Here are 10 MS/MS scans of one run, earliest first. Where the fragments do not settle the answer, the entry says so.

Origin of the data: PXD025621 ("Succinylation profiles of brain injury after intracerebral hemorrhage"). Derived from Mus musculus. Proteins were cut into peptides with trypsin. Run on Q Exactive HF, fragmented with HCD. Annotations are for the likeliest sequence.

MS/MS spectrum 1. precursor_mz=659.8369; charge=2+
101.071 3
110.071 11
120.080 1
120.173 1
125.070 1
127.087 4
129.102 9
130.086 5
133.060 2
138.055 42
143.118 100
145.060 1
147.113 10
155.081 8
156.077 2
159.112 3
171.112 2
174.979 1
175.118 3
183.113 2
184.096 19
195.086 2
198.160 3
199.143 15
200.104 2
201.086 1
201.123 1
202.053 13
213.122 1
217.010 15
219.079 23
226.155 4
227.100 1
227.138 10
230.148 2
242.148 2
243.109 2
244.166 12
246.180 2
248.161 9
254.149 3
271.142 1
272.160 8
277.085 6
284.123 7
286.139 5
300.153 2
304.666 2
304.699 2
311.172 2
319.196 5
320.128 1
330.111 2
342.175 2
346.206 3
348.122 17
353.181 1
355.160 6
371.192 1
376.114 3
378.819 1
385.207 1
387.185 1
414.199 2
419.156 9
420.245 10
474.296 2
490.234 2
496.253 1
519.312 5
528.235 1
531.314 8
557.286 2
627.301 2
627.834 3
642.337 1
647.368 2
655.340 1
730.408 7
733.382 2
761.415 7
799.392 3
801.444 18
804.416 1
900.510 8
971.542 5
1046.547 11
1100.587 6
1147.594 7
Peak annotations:
y(1): 147.113
y(2): 246.180
y(3): 474.296
y(4): 531.314
y(6): 730.408
y(7): 801.444
y(8): 900.510
y(9): 971.542
y(10): 1100.587
b(2): 219.079
b(3): 348.122
b(4): 419.156
y(1)-H2O: 129.102
y(1)-NH3: 130.086
y(5)-NH3: 642.337
b(2)-CH4SO: 155.081
b(3)-CH4SO: 284.123
b(3)-H2O: 330.111
b(4)-CH4SO: 355.160
b(10)-H2O 2+: 528.235
a(3): 320.128
precursor-CH4SO 2+: 627.834
internal AVA: 242.148
internal AAQ: 271.142
internal EAV: 300.153
internal EAVA: 371.192
internal GK[Succinyl]V: 385.207
internal QGK[Succinyl]: 414.199
immonium Q: 101.071
Peptide call: AM[Oxidation]EAVAAQGK[Succinyl]VK (high)
Error: -0.5 ppm | Matched intensity: 30% | Protein match: Phosphoglycerate mutase 1 (Pgam1, Q9DBJ1)

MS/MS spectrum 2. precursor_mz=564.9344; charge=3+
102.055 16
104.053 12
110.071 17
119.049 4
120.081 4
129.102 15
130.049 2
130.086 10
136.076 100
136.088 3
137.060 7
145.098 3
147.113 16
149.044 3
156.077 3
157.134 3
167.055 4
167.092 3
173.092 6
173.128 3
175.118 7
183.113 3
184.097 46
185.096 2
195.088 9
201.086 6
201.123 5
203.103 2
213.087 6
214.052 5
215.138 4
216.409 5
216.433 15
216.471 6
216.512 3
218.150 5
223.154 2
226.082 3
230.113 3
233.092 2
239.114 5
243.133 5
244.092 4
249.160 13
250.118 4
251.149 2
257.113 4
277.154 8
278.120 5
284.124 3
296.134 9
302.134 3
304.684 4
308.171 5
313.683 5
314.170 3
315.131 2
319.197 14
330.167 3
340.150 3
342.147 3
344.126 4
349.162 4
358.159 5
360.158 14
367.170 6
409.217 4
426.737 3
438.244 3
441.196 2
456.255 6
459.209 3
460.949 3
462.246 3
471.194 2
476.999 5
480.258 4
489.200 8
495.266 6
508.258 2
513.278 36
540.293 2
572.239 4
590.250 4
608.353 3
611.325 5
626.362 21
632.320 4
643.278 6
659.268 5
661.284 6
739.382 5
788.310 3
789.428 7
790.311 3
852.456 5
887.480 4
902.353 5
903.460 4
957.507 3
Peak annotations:
y(1): 147.113
y(2): 218.150
y(3): 319.197
y(4): 456.255
y(5): 513.278
y(6): 626.362
y(6) 2+: 313.683
y(7): 789.428
y(8): 903.460
b(2): 360.158
b(3): 489.200
b(4): 590.250
b(5): 661.284
y(1)-H2O: 129.102
y(1)-NH3: 130.086
y(2)-NH3: 201.123
y(4)-H2O: 438.244
y(5)-H2O: 495.266
y(6)-H2O: 608.353
b(2)-H2O: 342.147
b(3)-H2O: 471.194
b(4)-H2O: 572.239
b(5)-H2O: 643.278
internal TA-CO: 145.098
internal GH-CO: 167.092
internal TA: 173.092
internal GH: 195.088
internal AE: 201.086
internal EN-H2O: 226.082
internal HT: 239.114
internal EN: 244.092
internal YL-CO: 249.160
internal YL: 277.154
internal ETA-H2O: 284.124
internal GHT: 296.134
internal ETA: 302.134
internal LGH: 308.171
internal AEN: 315.131
internal K[Succinyl]E-CO: 330.167
internal K[Succinyl]E-H2O: 340.150
internal K[Succinyl]E: 358.159
internal GHTA: 367.170
internal LGHT: 409.217
internal K[Succinyl]ET-H2O: 441.196
internal K[Succinyl]ET: 459.209
immonium E: 102.055
immonium M: 104.053
immonium H: 110.071
immonium Y: 136.076
Peptide call: MK[Succinyl]ETAENYLGHTAK (high)
Error: -0.7 ppm | Matched intensity: 65% | Protein match: Stress-70 protein, mitochondrial (Hspa9, P38647)

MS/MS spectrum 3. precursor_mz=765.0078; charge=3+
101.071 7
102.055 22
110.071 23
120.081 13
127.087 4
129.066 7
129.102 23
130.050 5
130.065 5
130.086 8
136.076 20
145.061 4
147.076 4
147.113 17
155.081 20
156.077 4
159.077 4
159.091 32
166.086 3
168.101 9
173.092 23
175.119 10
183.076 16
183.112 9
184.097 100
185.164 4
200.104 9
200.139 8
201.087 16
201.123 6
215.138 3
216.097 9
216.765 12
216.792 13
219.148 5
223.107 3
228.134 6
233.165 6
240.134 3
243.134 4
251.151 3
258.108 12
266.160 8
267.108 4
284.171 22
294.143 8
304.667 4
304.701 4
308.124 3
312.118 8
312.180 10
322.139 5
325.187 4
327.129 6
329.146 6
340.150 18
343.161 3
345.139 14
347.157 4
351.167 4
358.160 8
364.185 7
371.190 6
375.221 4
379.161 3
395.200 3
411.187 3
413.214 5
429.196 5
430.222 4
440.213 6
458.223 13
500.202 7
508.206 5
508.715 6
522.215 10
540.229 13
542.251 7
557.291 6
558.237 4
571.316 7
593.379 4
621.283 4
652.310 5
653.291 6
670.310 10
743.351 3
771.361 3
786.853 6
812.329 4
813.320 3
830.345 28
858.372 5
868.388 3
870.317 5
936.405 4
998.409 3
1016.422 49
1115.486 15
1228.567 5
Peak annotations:
y(1): 147.113
y(2): 284.171
y(3): 413.214
y(4): 542.251
y(5): 670.310
y(6): 830.345
y(7): 1016.422
y(7) 2+: 508.715
y(8): 1115.486
y(9): 1228.567
y(12) 2+: 743.351
y(13) 2+: 786.853
y(14) 2+: 868.388
b(2): 201.087
b(4): 558.237
b(8): 936.405
y(1)-H2O: 129.102
y(1)-NH3: 130.086
y(2)-H2O: 266.160
y(3)-H2O: 395.200
y(5)-H2O: 652.310
y(5)-NH3: 653.291
y(6)-H2O: 812.329
y(6)-NH3: 813.320
y(7)-H2O: 998.409
y(7)-NH3 2+: 500.202
b(2)-H2O: 183.076
b(3)-H2O: 312.118
b(4)-H2O: 540.229
a(1): 102.055
a(2): 173.092
internal GA: 129.066
internal SG: 145.061
internal EL-CO: 215.138
internal SGA: 216.097
internal EL: 243.134
internal QE: 258.108
internal EH: 267.108
internal YSG: 308.124
internal EK[Succinyl]-H2O: 340.150
internal SGAE: 345.139
internal EK[Succinyl]: 358.160
internal GAEL: 371.190
internal YSGA: 379.161
internal AEK[Succinyl]-H2O: 411.187
internal AEK[Succinyl]: 429.196
immonium Q: 101.071
immonium H: 110.071
immonium Y: 136.076
immonium W: 159.091
Peptide call: EAEK[Succinyl]YSGAELVWC[Carbamidomethyl]QEEHK (high)
Error: +0.5 ppm | Matched intensity: 57% | Protein match: 2-oxoglutarate dehydrogenase-like, mitochondrial (Ogdhl, E9Q7L0)

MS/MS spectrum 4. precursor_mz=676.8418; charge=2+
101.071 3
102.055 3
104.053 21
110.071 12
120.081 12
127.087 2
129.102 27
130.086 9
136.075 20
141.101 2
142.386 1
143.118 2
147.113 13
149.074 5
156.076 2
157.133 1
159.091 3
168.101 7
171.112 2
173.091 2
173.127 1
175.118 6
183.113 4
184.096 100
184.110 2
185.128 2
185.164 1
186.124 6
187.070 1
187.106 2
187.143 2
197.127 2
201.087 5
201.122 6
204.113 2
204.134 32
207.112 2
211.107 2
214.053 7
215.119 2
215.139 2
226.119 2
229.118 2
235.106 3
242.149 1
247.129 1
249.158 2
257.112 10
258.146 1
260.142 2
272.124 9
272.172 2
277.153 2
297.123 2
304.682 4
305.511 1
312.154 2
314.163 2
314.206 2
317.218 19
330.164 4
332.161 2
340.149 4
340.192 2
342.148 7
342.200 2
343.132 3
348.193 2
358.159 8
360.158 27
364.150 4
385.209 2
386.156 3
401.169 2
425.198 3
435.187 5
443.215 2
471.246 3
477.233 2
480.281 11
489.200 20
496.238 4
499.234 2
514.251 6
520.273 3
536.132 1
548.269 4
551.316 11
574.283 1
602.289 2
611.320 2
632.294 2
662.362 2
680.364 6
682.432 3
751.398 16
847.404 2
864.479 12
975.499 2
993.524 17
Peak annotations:
y(1): 147.113
y(2): 204.134
y(3): 317.218
y(4): 480.281
y(5): 551.316
y(6): 680.364
y(7): 751.398
y(8): 864.479
y(9): 993.524
y(10) 2+: 611.320
b(2): 360.158
b(3): 489.200
b(4): 602.289
y(1)-H2O: 129.102
y(1)-NH3: 130.086
y(2)-H2O: 186.124
y(2)-NH3: 187.106
b(2)-H2O: 342.148
b(2)-NH3: 343.132
a(2): 332.161
internal LG-CO: 143.118
internal IA-CO: 157.133
internal LG: 171.112
internal AE-CO: 173.091
internal IA: 185.128
internal AE: 201.087
internal AY-CO: 207.112
internal AY: 235.106
internal YL-CO: 249.158
internal AEA: 272.124
internal YL: 277.153
internal K[Succinyl]E-CO: 330.164
internal K[Succinyl]E-H2O: 340.149
internal AYL: 348.193
internal K[Succinyl]E: 358.159
internal EAY: 364.150
internal IAEA: 385.209
internal AEAY: 435.187
internal EIAE: 443.215
internal K[Succinyl]EI: 471.246
internal EAYL: 477.233
immonium E: 102.055
immonium M: 104.053
immonium Y: 136.075
Peptide call: MK[Succinyl]EIAEAYLGK (high)
Error: -0.2 ppm | Matched intensity: 57% | Protein match: Heat shock cognate 71 kDa protein (Hspa8, P63017)

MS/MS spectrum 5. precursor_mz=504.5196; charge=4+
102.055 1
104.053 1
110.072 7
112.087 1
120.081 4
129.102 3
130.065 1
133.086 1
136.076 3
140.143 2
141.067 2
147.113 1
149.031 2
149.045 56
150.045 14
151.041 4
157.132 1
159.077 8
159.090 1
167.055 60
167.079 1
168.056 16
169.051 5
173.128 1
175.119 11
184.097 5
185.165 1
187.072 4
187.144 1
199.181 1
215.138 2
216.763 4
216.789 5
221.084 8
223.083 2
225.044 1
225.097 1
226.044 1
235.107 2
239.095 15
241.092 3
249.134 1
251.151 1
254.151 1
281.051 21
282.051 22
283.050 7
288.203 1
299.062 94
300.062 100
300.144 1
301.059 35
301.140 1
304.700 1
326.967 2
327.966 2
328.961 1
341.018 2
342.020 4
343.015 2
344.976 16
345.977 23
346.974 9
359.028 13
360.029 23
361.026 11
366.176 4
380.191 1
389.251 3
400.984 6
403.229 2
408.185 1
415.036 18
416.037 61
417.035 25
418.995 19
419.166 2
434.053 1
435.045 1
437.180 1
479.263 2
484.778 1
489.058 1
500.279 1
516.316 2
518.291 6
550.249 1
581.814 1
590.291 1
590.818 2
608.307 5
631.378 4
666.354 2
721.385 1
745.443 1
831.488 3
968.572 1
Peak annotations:
y(1): 175.119
y(2): 288.203
y(3): 389.251
y(4): 518.291
y(5): 631.378
y(7): 831.488
y(8): 968.572
y(8) 2+: 484.778
y(10) 2+: 590.818
b(2): 366.176
b(3): 479.263
b(4): 608.307
b(5): 721.385
y(4)-H2O: 500.279
y(10)-H2O 2+: 581.814
b(4)-H2O: 590.291
immonium E: 102.055
immonium H: 110.072
immonium R-NH3: 112.087
Peptide call: K[Succinyl]HLEINPDHSIIETLR (fairly high)
Error: +0.5 ppm | Matched intensity: 7% | Protein match: Heat shock protein HSP 90-alpha (Hsp90aa1, P07901)

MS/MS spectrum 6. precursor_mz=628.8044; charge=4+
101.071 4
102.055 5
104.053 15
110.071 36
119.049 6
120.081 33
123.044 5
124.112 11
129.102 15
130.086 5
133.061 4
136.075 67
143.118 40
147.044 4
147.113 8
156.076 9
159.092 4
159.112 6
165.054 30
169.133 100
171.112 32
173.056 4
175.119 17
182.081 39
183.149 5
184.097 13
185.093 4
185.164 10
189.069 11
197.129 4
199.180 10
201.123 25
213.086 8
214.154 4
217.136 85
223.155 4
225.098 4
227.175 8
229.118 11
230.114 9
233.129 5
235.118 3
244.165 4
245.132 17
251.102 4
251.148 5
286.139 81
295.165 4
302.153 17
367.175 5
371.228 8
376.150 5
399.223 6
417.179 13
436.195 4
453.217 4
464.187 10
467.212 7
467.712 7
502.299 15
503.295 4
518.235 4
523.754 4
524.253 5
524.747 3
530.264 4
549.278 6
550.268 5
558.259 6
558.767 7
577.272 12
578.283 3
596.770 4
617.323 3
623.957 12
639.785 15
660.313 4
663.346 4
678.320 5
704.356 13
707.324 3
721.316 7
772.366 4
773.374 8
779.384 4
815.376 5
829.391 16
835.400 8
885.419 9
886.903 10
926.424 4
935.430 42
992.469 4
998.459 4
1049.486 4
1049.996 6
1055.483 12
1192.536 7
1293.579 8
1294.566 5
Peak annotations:
y(1): 175.119
y(3): 502.299
y(4): 617.323
y(5): 704.356
y(6): 835.400
y(7): 998.459
y(8): 1055.483
y(9): 1192.536
y(9) 2+: 596.770
y(10): 1293.579
y(12) 2+: 772.366
y(14) 2+: 829.391
y(15) 2+: 886.903
y(16) 2+: 935.430
y(16) 3+: 623.957
y(18) 2+: 1049.486
b(2): 245.132
b(3): 302.153
b(5): 530.264
y(16)-H2O 2+: 926.424
a(2): 217.136
internal GLD: 286.139
internal GLDL: 399.223
internal MGLD: 417.179
internal PDGGH: 464.187
internal PDGGHL: 577.272
immonium M: 104.053
immonium H: 110.071
immonium Y: 136.075
y(18) 2+ isotope: 1049.996
Peptide call: IMGLDLPDGGHLTHGYMSDVK[Succinyl]R (high)
Error: -0.1 ppm | Matched intensity: 45% | Protein match: Serine hydroxymethyltransferase, mitochondrial (Shmt2, Q9CZN7)

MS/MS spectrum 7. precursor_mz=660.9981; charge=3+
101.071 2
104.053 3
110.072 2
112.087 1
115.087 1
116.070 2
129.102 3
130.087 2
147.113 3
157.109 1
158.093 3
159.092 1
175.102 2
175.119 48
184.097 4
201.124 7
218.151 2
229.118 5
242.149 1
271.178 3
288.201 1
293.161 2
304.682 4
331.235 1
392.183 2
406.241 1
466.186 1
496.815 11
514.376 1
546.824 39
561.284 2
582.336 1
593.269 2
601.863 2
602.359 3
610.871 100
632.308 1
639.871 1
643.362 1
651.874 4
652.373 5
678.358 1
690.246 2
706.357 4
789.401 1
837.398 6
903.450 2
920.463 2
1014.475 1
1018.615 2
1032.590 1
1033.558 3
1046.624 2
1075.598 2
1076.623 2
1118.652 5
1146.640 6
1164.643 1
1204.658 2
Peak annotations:
y(1): 147.113
y(2): 218.151
y(3): 331.235
y(5): 561.284
y(6): 789.401
y(7): 903.450
b(2) 2+: 158.093
b(4): 593.269
b(5): 706.357
b(6): 837.398
y(1)-H2O: 129.102
y(1)-NH3: 130.087
y(2)-NH3: 201.124
y(8)-NH3: 1014.475
a(5): 678.358
immonium Q: 101.071
immonium M: 104.053
immonium W: 159.092
Peptide call: KWYDLMIQNK[Succinyl]DDLAK (fairly high)
Error: +3.1 ppm | Matched intensity: 14% | Protein match: Succinate-semialdehyde dehydrogenase, mitochondrial (Aldh5a1, Q8BWF0)

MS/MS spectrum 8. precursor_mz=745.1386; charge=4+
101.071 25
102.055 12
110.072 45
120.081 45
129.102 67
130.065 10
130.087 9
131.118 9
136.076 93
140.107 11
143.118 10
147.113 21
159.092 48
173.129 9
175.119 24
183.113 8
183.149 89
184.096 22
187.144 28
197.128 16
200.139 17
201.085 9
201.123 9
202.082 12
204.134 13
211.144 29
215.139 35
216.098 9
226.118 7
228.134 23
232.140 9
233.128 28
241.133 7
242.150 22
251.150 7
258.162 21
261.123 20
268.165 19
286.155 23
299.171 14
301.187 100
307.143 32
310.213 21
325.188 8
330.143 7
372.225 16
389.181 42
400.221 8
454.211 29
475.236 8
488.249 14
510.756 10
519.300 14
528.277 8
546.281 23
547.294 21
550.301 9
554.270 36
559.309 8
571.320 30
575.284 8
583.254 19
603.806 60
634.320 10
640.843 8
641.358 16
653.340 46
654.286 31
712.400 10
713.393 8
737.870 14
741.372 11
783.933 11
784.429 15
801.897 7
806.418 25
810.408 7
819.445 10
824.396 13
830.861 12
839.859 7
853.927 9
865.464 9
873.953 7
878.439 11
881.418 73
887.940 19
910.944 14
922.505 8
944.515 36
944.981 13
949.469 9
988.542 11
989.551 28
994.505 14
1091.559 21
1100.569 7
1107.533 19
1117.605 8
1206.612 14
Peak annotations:
y(1): 147.113
y(2): 307.143
y(3): 454.211
y(4): 583.254
y(5): 654.286
y(7): 824.396
y(8): 881.418
y(9): 994.505
y(10): 1091.559
y(10) 2+: 546.281
b(2): 200.139
b(4): 400.221
b(5): 528.277
b(6): 641.358
b(7): 712.400
y(1)-H2O: 129.102
y(1)-NH3: 130.087
y(14)-H2O 2+: 853.927
b(2)-NH3: 183.113
a(3): 301.187
a(4): 372.225
internal IGG: 228.134
internal GLA: 242.150
internal PIG: 268.165
internal GGLA: 299.171
internal PIGG: 325.188
immonium Q: 101.071
immonium E: 102.055
immonium F: 120.081
immonium Y: 136.076
Peptide call: KAEAQIAAKNLDK[Succinyl]EYLPIGGLAEFC[Carbamidomethyl]K (low) / KAEAQIAAK[Succinyl]NLDKEYLPIGGLAEFC[Carbamidomethyl]K (low)
Protein match: Aspartate aminotransferase, mitochondrial (Got2, P05202)

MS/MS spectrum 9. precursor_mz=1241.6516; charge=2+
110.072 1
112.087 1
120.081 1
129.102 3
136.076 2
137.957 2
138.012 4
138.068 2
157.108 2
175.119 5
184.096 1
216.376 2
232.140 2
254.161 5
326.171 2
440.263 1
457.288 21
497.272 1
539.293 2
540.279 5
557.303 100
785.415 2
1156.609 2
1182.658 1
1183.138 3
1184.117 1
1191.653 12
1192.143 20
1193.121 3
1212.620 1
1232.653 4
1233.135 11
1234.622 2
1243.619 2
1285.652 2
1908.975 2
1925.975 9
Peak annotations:
y(1): 175.119
y(2): 232.140
y(4): 557.303
y(6): 785.415
b(2): 254.161
b(10): 1156.609
b(11): 1285.652
y(1)-H2O: 157.108
y(4)-H2O: 539.293
y(4)-NH3: 540.279
b(17)-NH3: 1908.975
precursor-H2O 2+: 1232.653
precursor-NH3 2+: 1233.135
internal PK[Succinyl]: 326.171
immonium R-NH3: 112.087
immonium F: 120.081
Peptide call: RPFTQNLGLEELGIELDPK[Succinyl]GR (fairly high)
Error: +0.9 ppm | Matched intensity: 61% | Protein match: Dihydrolipoyl dehydrogenase, mitochondrial (Dld, O08749)

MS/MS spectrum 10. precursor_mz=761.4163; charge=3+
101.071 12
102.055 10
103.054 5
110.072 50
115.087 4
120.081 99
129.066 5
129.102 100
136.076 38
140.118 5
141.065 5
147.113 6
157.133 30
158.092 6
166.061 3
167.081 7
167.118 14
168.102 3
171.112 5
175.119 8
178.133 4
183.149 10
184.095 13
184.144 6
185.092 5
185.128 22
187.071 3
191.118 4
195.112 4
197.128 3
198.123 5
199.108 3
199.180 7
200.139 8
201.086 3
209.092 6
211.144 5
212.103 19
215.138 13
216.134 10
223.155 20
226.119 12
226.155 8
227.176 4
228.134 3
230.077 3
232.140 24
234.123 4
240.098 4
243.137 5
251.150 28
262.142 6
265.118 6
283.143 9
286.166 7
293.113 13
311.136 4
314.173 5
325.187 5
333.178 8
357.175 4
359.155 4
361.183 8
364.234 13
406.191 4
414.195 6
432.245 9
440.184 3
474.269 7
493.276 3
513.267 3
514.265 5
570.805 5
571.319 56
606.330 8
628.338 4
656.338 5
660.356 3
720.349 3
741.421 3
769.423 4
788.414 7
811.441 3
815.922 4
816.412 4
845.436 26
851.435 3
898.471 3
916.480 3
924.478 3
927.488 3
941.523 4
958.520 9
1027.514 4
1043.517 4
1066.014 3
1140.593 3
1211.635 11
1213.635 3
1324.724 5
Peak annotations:
y(1): 147.113
y(2): 262.142
y(3): 333.178
y(4): 432.245
y(5): 660.356
y(7): 788.414
y(8): 845.436
y(9): 958.520
y(17) 2+: 941.523
b(2): 185.128
b(3): 314.173
b(9): 1027.514
b(9) 2+: 514.265
b(10) 2+: 570.805
b(11): 1211.635
b(11) 2+: 606.330
b(12): 1324.724
y(1)-H2O: 129.102
y(14)-H2O 2+: 741.421
b(2)-H2O: 167.118
a(2): 157.133
internal LGG: 228.134
internal GAK[Succinyl]: 357.175
internal GGAK[Succinyl]: 414.195
immonium E: 102.055
immonium F: 120.081
Peptide call: ALESPERPFLAILGGAK[Succinyl]VADK (high)
Error: -2.1 ppm | Matched intensity: 41% | Protein match: Phosphoglycerate kinase 1 (Pgk1, P09411)